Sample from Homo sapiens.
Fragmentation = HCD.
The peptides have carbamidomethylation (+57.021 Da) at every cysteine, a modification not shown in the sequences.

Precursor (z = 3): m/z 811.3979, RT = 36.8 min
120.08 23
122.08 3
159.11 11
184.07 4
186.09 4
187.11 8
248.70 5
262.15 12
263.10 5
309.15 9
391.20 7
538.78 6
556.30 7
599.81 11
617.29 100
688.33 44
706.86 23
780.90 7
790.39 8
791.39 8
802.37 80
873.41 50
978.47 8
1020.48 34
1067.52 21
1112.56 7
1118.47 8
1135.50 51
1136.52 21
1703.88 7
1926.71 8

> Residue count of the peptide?
21 residues long.

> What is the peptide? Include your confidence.
KKFYQTSVESVDFANAPEESR (99%)

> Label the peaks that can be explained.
[(617.29, "y5"), (802.37, "y7"), (1135.50, "y10"), (873.41, "y8"), (688.33, "y6"), (1020.48, "y9"), (120.08, "F immonium"), (706.86, "b12++"), (262.15, "y2"), (599.81, "b10++"), (159.11, "internal-SV-CO"), (309.15, "y5++"), (1118.47, "y10-NH3"), (187.11, "internal-SV"), (391.20, "y3"), (556.30, "b9++"), (263.10, "internal-DF"), (186.09, "internal-AN")]